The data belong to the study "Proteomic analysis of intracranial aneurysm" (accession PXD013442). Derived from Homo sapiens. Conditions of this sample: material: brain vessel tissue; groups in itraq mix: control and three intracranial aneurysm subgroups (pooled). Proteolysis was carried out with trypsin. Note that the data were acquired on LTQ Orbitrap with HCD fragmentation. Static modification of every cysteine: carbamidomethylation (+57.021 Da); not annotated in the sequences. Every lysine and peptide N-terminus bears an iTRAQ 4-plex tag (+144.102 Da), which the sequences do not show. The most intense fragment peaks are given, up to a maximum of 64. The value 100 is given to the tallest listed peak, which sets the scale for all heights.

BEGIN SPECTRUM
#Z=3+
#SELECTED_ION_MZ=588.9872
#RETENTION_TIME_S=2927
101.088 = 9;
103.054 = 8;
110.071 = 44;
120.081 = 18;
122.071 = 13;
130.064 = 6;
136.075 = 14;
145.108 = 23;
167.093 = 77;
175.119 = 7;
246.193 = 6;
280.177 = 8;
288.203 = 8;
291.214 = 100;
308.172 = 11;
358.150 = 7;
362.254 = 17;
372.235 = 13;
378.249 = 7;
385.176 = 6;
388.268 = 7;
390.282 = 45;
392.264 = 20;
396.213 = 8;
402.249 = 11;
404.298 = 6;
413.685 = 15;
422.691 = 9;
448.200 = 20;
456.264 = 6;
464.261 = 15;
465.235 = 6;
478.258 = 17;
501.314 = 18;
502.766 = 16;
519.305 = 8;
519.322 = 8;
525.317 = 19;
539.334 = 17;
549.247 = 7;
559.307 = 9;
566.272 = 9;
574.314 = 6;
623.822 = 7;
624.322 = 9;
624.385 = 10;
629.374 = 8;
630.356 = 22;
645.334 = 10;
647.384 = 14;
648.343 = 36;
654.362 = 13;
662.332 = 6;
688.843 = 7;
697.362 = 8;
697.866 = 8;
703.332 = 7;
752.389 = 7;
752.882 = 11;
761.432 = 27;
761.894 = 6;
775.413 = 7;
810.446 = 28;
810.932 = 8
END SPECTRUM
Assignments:
| m/z | ion |
|---|---|
| 291.214 | y1 +K |
| 362.254 | y2 +A |
| 525.317 | y3 +Y |
| 624.385 | y4 +V |
| 448.200 | b3 +MGD |
| 549.247 | b4 +T |
| 422.691 | b7(2+) +HTG |
| 385.176 | b6-18(2+) |
| 413.685 | b7-18(2+) |
| 110.071 | immonium H |
| 136.075 | immonium Y |
| 145.108 | tag ion |
Call: MGDTHTGLALVYAK
Confidence: confident, 99%
PTMs: only the fixed ones; Precursor error: -4.9 ppm; Cleavages seen: 7 of 13; From protein: von Willebrand factor A domain-containing protein 1 (VWA1, Q6PCB0); Protein positions: 108-121; Precursor neutral mass: 1763.940 Da